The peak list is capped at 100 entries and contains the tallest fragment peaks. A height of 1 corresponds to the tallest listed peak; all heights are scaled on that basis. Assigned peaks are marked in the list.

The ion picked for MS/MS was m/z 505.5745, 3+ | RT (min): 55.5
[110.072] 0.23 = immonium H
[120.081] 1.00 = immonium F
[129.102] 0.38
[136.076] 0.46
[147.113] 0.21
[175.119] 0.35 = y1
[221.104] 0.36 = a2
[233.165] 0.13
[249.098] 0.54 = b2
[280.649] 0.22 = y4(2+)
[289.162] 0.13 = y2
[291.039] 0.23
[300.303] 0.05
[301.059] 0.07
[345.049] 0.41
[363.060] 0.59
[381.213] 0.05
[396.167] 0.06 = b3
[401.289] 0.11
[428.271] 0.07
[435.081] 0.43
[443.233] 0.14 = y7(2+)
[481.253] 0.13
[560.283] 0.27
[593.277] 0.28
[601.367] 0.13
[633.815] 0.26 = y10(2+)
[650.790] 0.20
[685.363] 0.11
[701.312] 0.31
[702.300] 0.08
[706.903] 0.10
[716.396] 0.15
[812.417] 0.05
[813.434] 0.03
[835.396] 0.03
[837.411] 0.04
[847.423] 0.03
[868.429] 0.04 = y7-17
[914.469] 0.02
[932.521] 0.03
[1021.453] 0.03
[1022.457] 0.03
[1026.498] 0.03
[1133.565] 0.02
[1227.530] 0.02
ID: [Gln->pyro-Glu]-QHFSFPLDDRNR
Match confidence: leaning, 75%
Close rivals: ITDFGEFMRENR, doubtful, 10%; something else, doubtful, 15%
Different peptides fit this precursor.

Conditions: The sample was prepared from Mus musculus. Recorded for this sample: material: nuclear extract; extract: GFP-trap immunoprecipitate. Cleavage enzyme: trypsin. Recorded with HCD fragmentation (instrument: Q Exactive HF-X).